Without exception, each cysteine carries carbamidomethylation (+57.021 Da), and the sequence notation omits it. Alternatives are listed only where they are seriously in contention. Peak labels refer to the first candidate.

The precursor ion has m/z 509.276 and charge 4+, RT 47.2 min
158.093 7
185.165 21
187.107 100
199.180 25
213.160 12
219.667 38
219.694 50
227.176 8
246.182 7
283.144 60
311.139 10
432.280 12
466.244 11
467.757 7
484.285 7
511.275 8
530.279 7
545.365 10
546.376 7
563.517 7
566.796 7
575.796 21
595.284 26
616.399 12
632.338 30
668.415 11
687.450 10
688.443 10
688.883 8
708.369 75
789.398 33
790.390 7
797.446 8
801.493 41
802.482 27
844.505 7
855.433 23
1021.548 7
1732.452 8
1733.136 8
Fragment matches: 246.182: y2 | 484.285: y4 | 668.415: y6 | 797.446: y7 | 467.757: y8 2+ | 1021.548: y9 | 511.275: y9 2+ | 575.796: y10 2+ | 632.338: y11 2+ | 688.883: y12 2+ | 213.160: b2 | 530.279: b5 | 566.796: y10-H2O 2+ | 185.165: a2
Putative peptide: IVETSQIIESHEAITHVK (confidence 99%)
Modifications: none
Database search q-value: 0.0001
Protein match: Titin (sls, Q9I7U4)
Organism: Drosophila melanogaster
Probably mixed in: YFLEYQR (2+, m/z 509.75): 311.139: b2 | 466.244: y3 | 595.284: y4 | 708.369: y5 | 855.433: y6

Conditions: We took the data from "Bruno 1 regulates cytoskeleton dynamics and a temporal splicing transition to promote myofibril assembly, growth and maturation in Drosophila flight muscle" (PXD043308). organism=Drosophila melanogaster. The study examines how the CELF family RNA-binding protein Bruno 1 (Bru1) controls myofibril assembly, growth and maturation and a developmental splicing transition in Drosophila indirect flight muscle. Whole-proteome label-free mass spectrometry compared control (w1118) and bru1 mutant (bru1M2) flight muscle at 72 h after puparium formation and in 1-day adults, with 4 biological replicates per genotype, alongside mRNA-Seq. For digestion, trypsin was used. Fragmentation by HCD; spectra measured on Q Exactive HF.